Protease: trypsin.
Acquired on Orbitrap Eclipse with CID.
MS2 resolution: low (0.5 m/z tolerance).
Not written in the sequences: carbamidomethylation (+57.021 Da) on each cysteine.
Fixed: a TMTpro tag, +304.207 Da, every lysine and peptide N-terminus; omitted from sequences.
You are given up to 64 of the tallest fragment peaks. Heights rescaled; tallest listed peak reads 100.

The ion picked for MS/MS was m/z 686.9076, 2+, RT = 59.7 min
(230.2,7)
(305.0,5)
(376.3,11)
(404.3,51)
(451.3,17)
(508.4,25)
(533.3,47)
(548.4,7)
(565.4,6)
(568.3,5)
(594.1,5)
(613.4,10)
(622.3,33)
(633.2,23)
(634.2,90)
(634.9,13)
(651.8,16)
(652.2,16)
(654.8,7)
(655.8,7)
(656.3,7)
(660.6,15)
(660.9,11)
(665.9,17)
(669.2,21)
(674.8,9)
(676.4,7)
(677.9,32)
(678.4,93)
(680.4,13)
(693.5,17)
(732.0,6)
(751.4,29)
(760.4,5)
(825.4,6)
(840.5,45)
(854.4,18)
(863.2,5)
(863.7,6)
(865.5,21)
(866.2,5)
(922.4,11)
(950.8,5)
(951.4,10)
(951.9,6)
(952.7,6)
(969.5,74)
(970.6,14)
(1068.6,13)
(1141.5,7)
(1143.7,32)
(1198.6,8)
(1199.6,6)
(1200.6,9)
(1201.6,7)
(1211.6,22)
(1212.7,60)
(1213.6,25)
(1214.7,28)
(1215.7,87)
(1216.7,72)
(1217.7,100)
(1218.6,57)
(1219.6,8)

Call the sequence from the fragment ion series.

The precursor ion (m/z 686.9076, charge 2+) has a neutral mass of 1371.801 Da.

Reading from the C-terminal end, the y series starts at water plus a proton (19.018):
y1 451.3: +432.3 = K(+304.21)
y2 508.4: +57.1 = G
y3 622.3: +113.9 = N
y4 693.5: +71.2 = A
y5 840.5: +147.0 = F
y6 969.5: +129.0 = E
Difference between MH+ and the last y ion: 403.3 = V with the terminal +304.21

The b series goes from the N-terminus, and its starting value is a proton (1.007):
b1 404.3: +403.3 = V with the terminal +304.21
b2 533.3: +129.0 = E
b3 680.4: +147.1 = F
b4 751.4: +71.0 = A
b5 865.5: +114.1 = N
b6 922.4: +56.9 = G
Delta (MH+ - H2O - last b): 432.4 = K(+304.21)

The matched sequence, VEFANGK, has a theoretical mass of 1371.801 Da.

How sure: 99%
Ions assigned: 678.4: precursor-18(2+), 969.5: y(6), 404.3: b(1), 533.3: b(2), 840.5: y(5), 622.3: y(3), 751.4: b(4), 508.4: y(2), 865.5: b(5), 693.5: y(4), 451.3: y(1), 970.6: y(6) M+1, 680.4: b(3), 922.4: b(6), 376.3: a(1), 951.4: y(6)-18, 676.4: y(4)-17